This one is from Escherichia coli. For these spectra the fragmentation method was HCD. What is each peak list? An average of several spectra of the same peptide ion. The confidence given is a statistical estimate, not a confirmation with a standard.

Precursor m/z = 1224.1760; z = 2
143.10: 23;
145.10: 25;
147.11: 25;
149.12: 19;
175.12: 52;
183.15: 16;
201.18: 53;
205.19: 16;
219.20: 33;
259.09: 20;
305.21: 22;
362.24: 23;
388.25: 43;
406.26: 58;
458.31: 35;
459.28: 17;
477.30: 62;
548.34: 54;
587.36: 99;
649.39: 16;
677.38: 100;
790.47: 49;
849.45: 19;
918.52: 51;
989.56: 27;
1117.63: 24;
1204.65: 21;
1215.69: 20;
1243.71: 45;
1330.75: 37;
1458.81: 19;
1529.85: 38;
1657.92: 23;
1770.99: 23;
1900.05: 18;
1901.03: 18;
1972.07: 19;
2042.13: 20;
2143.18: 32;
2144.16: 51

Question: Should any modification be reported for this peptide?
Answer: Yes, modified as follows: an iTRAQ 8-plex tag on the N-terminus.

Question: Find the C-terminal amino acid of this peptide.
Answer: Arginine, i.e. R.

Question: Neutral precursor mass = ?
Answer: A neutral mass of 2446.337 Da follows from (m/z − 1.00728) × 2.

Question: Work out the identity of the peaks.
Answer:
m/z 175.12: y1
m/z 458.31: y4
m/z 587.36: y5
m/z 849.45: y7
m/z 1243.71: y11
m/z 1330.75: y12
m/z 1458.81: y13
m/z 1529.85: y14
m/z 1657.92: y15
m/z 1770.99: y16
m/z 1900.05: y17
m/z 2042.13: y19
m/z 406.26: b1
m/z 477.30: b2
m/z 548.34: b3
m/z 677.38: b4
m/z 790.47: b5
m/z 918.52: b6
m/z 989.56: b7
m/z 1117.63: b8
m/z 1204.65: b9
m/z 459.28: b2-H2O
m/z 649.39: a4
m/z 1215.69: precursor-NH3^2
m/z 305.21: tag ion
m/z 1901.03: y17 13C

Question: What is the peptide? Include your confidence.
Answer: [+304.2054]-TAAELQAQSPLALFDELGLR
Reliability: 99%

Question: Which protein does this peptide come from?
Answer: Sulfur acceptor protein CsdE (csdE, P0AGF2), residues 103 to 122.

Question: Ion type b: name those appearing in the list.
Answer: b1, b2, b3, b4, b5, b6, b7, b8 and b9.

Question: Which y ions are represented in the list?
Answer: y1, y4, y5, y7, y11, y12, y13, y14, y15, y16, y17 and y19.

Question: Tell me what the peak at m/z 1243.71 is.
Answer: At m/z 1243.71 the ion is y11, which denotes the last 11 residues (PLALFDELGLR), charge 1+.